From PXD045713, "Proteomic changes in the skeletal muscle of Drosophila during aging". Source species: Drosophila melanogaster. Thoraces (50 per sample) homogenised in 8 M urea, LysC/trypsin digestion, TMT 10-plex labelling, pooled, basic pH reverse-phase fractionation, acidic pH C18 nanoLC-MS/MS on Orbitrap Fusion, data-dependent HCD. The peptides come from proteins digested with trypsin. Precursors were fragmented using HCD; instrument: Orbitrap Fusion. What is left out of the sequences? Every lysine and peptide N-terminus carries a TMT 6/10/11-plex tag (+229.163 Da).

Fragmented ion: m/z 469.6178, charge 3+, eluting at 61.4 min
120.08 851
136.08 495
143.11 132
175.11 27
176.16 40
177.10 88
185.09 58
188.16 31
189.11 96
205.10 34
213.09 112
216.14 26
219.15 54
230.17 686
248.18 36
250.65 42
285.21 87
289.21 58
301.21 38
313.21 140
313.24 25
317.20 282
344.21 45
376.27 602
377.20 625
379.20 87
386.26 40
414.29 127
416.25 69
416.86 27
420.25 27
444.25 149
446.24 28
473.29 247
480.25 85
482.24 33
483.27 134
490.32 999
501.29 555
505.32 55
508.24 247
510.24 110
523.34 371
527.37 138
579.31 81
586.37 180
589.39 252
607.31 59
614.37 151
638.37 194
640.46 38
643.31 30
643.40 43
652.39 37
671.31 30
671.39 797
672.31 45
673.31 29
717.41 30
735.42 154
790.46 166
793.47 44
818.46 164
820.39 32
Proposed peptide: SPSIGFVNK 99%
Theoretical neutral mass: 1405.8335 Da
Backbone bonds with an ion: 7 of 8
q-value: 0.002
Protein's organism: Drosophila melanogaster
Peak identities: 120.08 is immonium F | 177.10 is int(GF-28) | 185.09 is int(PS) | 205.10 is int(GF) | 230.17 is tag ion | 289.21 is a1 | 317.20 is b1 | 376.27 is y1 | 386.26 is a2 | 473.29 is a3 | 483.27 is b3-18 | 490.32 is y2 | 501.29 is b3 | 586.37 is a4 | 589.39 is y3 | 614.37 is b4 | 643.40 is a5 | 671.39 is b5 | 790.46 is a6 | 793.47 is y5 | 818.46 is b6